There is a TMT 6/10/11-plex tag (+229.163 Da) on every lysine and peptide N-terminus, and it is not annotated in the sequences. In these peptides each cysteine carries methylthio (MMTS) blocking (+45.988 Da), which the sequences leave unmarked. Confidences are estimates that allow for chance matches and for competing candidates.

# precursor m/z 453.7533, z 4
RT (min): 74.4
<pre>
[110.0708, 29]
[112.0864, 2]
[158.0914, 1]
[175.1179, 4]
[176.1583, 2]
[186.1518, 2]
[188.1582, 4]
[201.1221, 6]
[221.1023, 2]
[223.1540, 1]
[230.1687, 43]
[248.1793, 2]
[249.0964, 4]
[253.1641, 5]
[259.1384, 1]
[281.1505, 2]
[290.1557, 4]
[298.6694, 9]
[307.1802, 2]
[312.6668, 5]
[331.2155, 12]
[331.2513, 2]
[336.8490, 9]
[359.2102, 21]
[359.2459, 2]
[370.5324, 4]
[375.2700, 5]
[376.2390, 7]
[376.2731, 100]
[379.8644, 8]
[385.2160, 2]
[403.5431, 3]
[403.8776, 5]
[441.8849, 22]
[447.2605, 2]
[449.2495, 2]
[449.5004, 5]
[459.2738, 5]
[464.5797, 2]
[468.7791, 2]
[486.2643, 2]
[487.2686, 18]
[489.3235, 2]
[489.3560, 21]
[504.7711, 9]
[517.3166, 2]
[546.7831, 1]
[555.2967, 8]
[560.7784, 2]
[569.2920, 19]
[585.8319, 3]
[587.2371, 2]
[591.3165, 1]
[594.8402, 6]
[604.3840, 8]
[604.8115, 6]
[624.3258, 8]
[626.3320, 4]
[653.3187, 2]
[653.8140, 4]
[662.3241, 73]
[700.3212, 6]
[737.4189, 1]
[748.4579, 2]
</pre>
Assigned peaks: 110.0708 -> immonium H; 112.0864 -> immonium R-NH3; 230.1687 -> whole tag; 312.6668 -> b3++; 331.2155 -> a1+; 336.8490 -> b6+++; 359.2102 -> b1+; 359.2459 -> y1-NH3+; 376.2731 -> y1+; 379.8644 -> b7+++; 385.2160 -> int. LRD; 403.5431 -> b8+++; 403.8776 -> b8+++ iso1; 441.8849 -> b9+++; 447.2605 -> b5++; 449.2495 -> parent-H2O++++; 449.5004 -> parent-NH3++++; 459.2738 -> a2+; 487.2686 -> b2+; 489.3560 -> y2+; 504.7711 -> b6++; 560.7784 -> b7-NH3++; 569.2920 -> b7++; 585.8319 -> y8-H2O++; 594.8402 -> y8++; 604.3840 -> y3+; 604.8115 -> b8++; 624.3258 -> b3+; 653.3187 -> b9-H2O++; 653.8140 -> b9-NH3++; 662.3241 -> b9++
Candidates, best first:
  EQHLRDEADLK [99%]
Modified residues: only the fixed ones | Molecular formula: C72[13C]8H132N20[15N]2O25 | Protein match: Sarcolemmal membrane-associated protein (Slmap, P0C219) | Position in protein: 757-767 | Measured neutral mass: 1810.984 Da | Residues whose order the peaks leave open: L4-R5

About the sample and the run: The study's record names Mus musculus and Rattus norvegicus. Peptides were generated by digestion with trypsin. Spectra from Q Exactive HF.